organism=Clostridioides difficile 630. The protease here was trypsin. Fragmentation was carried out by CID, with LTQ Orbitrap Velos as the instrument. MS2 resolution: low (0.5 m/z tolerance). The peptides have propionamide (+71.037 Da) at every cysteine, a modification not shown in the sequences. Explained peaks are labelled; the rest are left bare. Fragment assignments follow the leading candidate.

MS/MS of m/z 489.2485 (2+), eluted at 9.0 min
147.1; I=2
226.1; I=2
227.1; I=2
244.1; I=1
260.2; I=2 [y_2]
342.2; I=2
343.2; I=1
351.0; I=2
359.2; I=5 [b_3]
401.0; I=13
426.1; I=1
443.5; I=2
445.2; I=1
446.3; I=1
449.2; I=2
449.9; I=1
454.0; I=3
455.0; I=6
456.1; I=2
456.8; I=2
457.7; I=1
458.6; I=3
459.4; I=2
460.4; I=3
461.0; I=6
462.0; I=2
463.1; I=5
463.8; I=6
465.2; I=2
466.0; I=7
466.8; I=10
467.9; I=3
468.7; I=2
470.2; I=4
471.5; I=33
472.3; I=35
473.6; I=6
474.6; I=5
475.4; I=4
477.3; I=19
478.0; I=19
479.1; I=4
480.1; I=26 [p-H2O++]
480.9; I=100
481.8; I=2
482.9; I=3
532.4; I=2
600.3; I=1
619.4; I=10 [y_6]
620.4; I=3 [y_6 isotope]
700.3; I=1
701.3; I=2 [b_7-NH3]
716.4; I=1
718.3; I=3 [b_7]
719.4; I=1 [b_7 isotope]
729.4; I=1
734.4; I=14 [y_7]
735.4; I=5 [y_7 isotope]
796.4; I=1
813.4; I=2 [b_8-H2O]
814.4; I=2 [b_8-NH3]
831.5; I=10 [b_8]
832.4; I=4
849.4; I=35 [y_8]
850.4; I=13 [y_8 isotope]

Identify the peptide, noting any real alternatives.
- KDDSGNTIK | near certain

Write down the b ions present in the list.
b3, b7 and b8.

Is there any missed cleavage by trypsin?
Cleavage did not occur after K1; the total is 1.

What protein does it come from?
Penicillin-binding protein 1A (CD630_07810, Q189X7), residues 721 to 729.

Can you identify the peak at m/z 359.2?
Peak at m/z 359.2, assigned b_3: the first 3 residues (KDD), charge 1+.